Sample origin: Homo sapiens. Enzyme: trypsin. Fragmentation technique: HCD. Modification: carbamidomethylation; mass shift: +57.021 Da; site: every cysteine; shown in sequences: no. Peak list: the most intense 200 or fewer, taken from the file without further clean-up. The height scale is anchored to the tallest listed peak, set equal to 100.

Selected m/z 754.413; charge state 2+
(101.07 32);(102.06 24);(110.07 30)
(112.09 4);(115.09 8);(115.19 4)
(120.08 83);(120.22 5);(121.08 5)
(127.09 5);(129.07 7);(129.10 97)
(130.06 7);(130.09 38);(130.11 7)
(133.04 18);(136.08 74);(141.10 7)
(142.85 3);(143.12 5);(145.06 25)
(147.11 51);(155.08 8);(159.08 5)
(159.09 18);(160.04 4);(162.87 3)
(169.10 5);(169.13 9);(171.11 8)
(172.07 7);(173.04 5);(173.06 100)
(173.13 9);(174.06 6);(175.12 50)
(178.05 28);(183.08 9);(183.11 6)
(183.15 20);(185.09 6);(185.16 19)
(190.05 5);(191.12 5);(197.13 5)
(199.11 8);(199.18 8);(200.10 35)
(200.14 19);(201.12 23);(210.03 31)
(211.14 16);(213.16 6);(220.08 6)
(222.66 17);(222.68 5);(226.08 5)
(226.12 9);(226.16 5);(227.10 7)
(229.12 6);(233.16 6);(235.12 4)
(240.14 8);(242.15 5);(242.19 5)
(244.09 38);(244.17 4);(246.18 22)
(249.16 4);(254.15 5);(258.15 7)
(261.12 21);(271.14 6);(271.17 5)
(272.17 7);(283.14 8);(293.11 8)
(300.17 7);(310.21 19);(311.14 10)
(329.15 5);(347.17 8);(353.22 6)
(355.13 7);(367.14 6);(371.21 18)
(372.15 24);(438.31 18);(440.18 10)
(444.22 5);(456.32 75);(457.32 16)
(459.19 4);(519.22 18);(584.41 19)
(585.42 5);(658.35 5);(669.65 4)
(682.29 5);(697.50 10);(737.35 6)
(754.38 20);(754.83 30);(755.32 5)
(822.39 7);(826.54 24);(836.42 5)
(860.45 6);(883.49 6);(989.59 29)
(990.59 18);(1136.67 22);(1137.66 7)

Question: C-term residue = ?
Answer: That is lysine (K).

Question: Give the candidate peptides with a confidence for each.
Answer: [Carbamyl]-EAQFYEIKPLVK 99%

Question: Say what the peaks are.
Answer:
101.07 Q immonium
102.06 E immonium
120.08 F immonium
121.08 F immonium isotope
129.10 y1-H2O
130.09 y1-NH3
130.11 y1-H2O isotope
136.08 Y immonium
145.06 a1
147.11 y1
173.06 b1
174.06 b1 isotope
183.15 internal-PL-CO
185.16 internal-LV-CO
200.10 internal-AQ
211.14 internal-PL
213.16 internal-LV
226.08 b2-H2O
226.16 internal-KP
242.19 internal-IK
244.09 b2
246.18 y2
283.14 internal-FY-CO
293.11 internal-YE
310.21 internal-PLV
311.14 internal-FY
347.17 internal-AQF
355.13 b3-NH3
372.15 b3
438.31 y4-H2O
440.18 internal-FYE
456.32 y4
457.32 y4 isotope
519.22 b4
584.41 y5
697.50 y6
826.54 y7
989.59 y8
990.59 y8 isotope
1136.67 y9